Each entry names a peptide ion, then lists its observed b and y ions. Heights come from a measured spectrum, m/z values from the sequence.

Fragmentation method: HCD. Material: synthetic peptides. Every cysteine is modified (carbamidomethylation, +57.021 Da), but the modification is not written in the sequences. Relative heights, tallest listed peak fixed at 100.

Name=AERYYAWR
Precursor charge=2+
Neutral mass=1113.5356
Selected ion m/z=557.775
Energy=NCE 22
     Mass        RA annotation
  175.119        52        y1
  201.087         9        b2
  457.735       100    y6(2+)
  595.299        15        y4
  754.352        16        b6
  758.362        21        y5
  940.431        43        b7
$$$$

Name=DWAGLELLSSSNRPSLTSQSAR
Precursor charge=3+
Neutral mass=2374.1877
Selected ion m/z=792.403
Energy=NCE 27
     Mass        RA annotation
  175.119         9        y1
  302.114        45        b2
  373.151        19        b3
  430.172        23        b4
  543.256        14        b5
  548.279        11        y5
  652.339        10   y12(2+)
  672.299        13        b6
  695.855        26   y13(2+)
  715.357         8   b13(2+)
  739.371        89   y14(2+)
  785.383        17        b7
  795.913        59   y15(2+)
  852.455        61   y16(2+)
  898.467        19        b8
  916.977       100   y17(2+)
  946.495        20        y9
  973.519        24   y18(2+)
 1002.029        98   y19(2+)
 1037.548        92   y20(2+)
$$$$

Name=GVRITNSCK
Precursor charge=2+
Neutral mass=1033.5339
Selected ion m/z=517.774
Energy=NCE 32
     Mass        RA annotation
  147.113       100        y1
  157.097        13        b2
  307.143        73        y2
  313.198        18        b3
  364.706        24    b7(2+)
  394.175        19        y3
  426.282        10        b4
  444.721         3    b8(2+)
  489.263         6    y8(2+)
  527.330        19        b5
  609.266        10        y5
  641.373        45        b6
  722.350        12        y6
  728.405        64        b7
  888.436        43        b8
$$$$

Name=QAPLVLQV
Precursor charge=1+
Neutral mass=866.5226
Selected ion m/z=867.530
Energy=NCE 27
     Mass        RA annotation
  200.103         7        b2
  246.145        11        y2
  297.156         8        b3
  359.229        16        y3
  410.240        22        b4
  458.297         6        y4
  509.308        63        b5
  571.381         1        y5
  622.392        46        b6
  668.434       100        y6
  739.471         3        y7
  750.451        19        b7
$$$$

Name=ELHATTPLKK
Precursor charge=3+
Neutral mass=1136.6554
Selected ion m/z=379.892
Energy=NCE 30
     Mass        RA annotation
  147.113        27        y1
  243.176        57    y4(2+)
  275.208        56        y2
  293.700         2    y5(2+)
  379.742         3    y7(2+)
  380.193        26        b3
  388.292        40        y3
  448.272        17    y8(2+)
  451.230        14        b4
  485.345       100        y4
  496.282         4    b9(2+)
  504.814         1    y9(2+)
  552.278        13        b5
  586.392         7        y5
  653.325         3        b6
  687.440         4        y6
  758.477         6        y7
$$$$

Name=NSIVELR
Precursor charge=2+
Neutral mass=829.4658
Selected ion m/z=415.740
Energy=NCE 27
     Mass        RA annotation
  175.119         9        y1
  202.082        22        b2
  258.661         3    y4(2+)
  288.203        24        y2
  315.166        12        b3
  315.203         2    y5(2+)
  414.235         1        b4
  417.246        28        y3
  516.314       100        y4
  629.398        44        y5
  716.430        12        y6
$$$$

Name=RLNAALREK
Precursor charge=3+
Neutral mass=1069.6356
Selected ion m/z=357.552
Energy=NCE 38
     Mass        RA annotation
  147.113        40        y1
  270.192        77        b2
  384.235       100        b3
  432.257        24        y3
  455.272        58        b4
  545.341        60        y4
  616.378        25        y5
$$$$

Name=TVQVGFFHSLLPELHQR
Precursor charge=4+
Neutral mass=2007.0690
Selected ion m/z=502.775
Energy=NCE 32
     Mass        RA annotation
  175.119         9        y1
  201.123        30        b2
  220.622         9    y3(2+)
  277.164        12    y4(2+)
  303.178        10        y2
  329.182         9        b3
  390.212        63    y6(2+)
  410.563         5   y10(3+)
  428.250         3        b4
  440.236        23        y3
  446.754         6    y7(2+)
  458.737         1    b8(2+)
  459.586         5   y11(3+)
  503.296        43    y8(2+)
  527.616        11   y13(3+)
  546.812         4    y9(2+)
  553.320        26        y4
  560.639         6   y14(3+)
  615.338        15   b11(2+)
  615.341        15   y10(2+)
  682.363        16        y5
  688.875         4   y11(2+)
  762.410         7   y12(2+)
  779.409       100        b7
  779.416       100        y6
  790.920        13   y13(2+)
  840.454         6   y14(2+)
  892.500        14        y7
  916.468         1        b8
 1005.584         7        y8
 1092.616        10        y9
 1229.668         1       b11
 1229.675         1       y10
$$$$

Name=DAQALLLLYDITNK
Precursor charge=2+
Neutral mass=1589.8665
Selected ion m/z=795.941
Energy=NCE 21
     Mass        RA annotation
  147.113         6        y1
  187.071         6        b2
  261.156        25        y2
  315.130        29        b3
  362.203        42        y3
  386.167        62        b4
  475.287        16        y4
  499.251        78        b5
  546.819         1    y9(2+)
  590.314        44        y5
  603.361         1   y10(2+)
  612.335        85        b6
  638.879         1   y11(2+)
  702.909        12   y12(2+)
  725.419        71        b7
  738.427         1   y13(2+)
  753.378       100        y6
  838.503        48        b8
  866.462        71        y7
  979.546        71        y8
 1001.567        15        b9
 1092.630        57        y9
 1116.594         5       b10
 1205.714        20       y10
 1229.678         6       b11
 1276.751        15       y11
 1330.725         5       b12
 1404.810         1       y12
 1444.768         1       b13
$$$$

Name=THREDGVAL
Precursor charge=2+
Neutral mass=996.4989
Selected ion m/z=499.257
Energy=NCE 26
     Mass        RA annotation
  132.102        19        y1
  203.139        42        y2
  239.114         6        b2
  302.207         1        y3
  320.146         2    b5(2+)
  348.657        10    b6(2+)
  398.191        68    b7(2+)
  433.709       100    b8(2+)
  448.733         6    y8(2+)
  639.284         4        b5
  696.306        15        b6
  759.400        12        y7
  795.374        74        b7
  866.411        32        b8
$$$$

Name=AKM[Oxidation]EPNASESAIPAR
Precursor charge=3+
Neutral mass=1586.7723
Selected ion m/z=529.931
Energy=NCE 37
     Mass        RA annotation
  172.108         9    y3(2+)
  175.119        30        y1
  200.139         8        b2
  228.650         2    y4(2+)
  246.156         4        y2
  343.209       100        y3
  344.160         6    b6(2+)
  347.175         3        b3
  379.679         6    b7(2+)
  423.195         2    b8(2+)
  456.293        35        y4
  476.217        11        b4
  487.716         1    b9(2+)
  527.330        38        y5
  614.362        89        y6
  687.313        10        b6
  743.405        34        y7
  758.350         7        b7
  830.437        21        y8
  845.382         4        b8
  901.474         5        y9
 1132.494         1       b11
$$$$

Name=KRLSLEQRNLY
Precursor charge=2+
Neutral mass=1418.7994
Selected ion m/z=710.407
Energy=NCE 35
     Mass        RA annotation
  182.081        30        y1
  285.203        29        b2
  295.165         7        y2
  485.319         8        b4
  506.307        61    b8(2+)
  563.328        50    b9(2+)
  565.309        15        y4
  598.404        11        b5
  619.870        27   b10(2+)
  646.359        35   y10(2+)
  693.368        99        y5
  727.446        79        b6
  822.410        15        y6
  855.505        10        b7
  935.495        18        y7
 1022.527        49        y8
 1135.611       100        y9
$$$$

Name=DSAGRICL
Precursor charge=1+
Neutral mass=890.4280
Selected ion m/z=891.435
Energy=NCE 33
     Mass        RA annotation
  203.066         2        b2
  292.133        16        y2
  331.125         6        b4
  405.217         7        y3
  487.226        24        b5
  561.318         1        y4
  600.310         6        b6
  618.339         2        y5
  689.376         3        y6
  760.341         6        b7
  776.408       100        y7
$$$$

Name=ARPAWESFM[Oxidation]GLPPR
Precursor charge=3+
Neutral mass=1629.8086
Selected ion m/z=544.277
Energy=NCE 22
     Mass        RA annotation
  175.119         5        y1
  185.116        16    y3(2+)
  228.146         9        b2
  272.172         5        y2
  291.661         1    b5(2+)
  343.686        17    y6(2+)
  356.182         4    b6(2+)
  369.224       100        y3
  396.235         3        b4
  399.698         5    b7(2+)
  417.221        21    y7(2+)
  460.737         5    y8(2+)
  473.233        10    b8(2+)
  482.309         5        y4
  525.258         4    y9(2+)
  539.330        64        y5
  546.750        35    b9(2+)
  575.261        24   b10(2+)
  582.315        10        b5
  618.298        15   y10(2+)
  631.803        26   b11(2+)
  686.365        34        y6
  702.342         6   y12(2+)
  711.357        17        b6
  780.393         9   y13(2+)
  798.389        20        b7
  833.434         4        y7
  920.466         4        y8
  945.458        18        b8
 1149.515         9       b10
 1262.599         5       b11
$$$$